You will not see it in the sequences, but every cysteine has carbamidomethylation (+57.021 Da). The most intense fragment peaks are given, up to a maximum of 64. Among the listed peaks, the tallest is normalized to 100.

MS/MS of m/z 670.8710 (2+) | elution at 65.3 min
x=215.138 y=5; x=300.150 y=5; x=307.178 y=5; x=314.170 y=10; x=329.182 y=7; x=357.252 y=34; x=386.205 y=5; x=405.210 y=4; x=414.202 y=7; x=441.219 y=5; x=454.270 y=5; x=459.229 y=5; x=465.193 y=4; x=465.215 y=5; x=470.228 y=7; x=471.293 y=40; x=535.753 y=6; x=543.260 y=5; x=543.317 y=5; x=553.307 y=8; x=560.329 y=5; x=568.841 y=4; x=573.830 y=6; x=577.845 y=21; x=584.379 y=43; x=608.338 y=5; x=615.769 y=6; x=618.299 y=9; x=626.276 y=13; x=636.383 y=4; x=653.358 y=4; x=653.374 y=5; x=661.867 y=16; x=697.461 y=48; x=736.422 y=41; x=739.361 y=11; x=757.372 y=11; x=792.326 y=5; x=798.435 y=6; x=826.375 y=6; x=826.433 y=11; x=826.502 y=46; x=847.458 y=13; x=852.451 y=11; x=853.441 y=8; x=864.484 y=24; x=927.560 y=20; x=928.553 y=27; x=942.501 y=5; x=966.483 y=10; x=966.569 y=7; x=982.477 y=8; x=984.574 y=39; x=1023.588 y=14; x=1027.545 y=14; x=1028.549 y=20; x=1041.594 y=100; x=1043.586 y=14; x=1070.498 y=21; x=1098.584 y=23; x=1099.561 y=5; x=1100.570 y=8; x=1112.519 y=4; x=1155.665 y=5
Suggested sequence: ADLGGTELLNPLK [99%]
Modifications: none; Formula: C59H101N15O20; Share of listed intensity explained: 57%; Bonds covered: 9 of 12; Measured neutral mass: 1339.727 Da; Peptide ends: one end was not made by the enzyme
Peaks accounted for: 329.182 int LGGT, 357.252 y3, 386.205 a5, 414.202 b5, 454.270 y4-NH3, 471.293 y4, 568.841 y11-H2O++, 577.845 y11++, 584.379 y5, 626.276 b7-H2O, 661.867 p-H2O++, 697.461 y6, 739.361 b8-H2O, 757.372 b8, 826.502 y7, 852.451 b9-H2O, 927.560 y8, 966.483 b10-H2O, 966.569 y9-H2O, 984.574 y9, 1023.588 y10-H2O, 1041.594 y10

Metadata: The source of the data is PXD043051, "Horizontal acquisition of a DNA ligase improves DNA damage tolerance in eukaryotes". Sample organism: Adineta vaga. The sample: material: whole animal soluble protein extract. Digestion: trypsin. Measured on timsTOF Pro.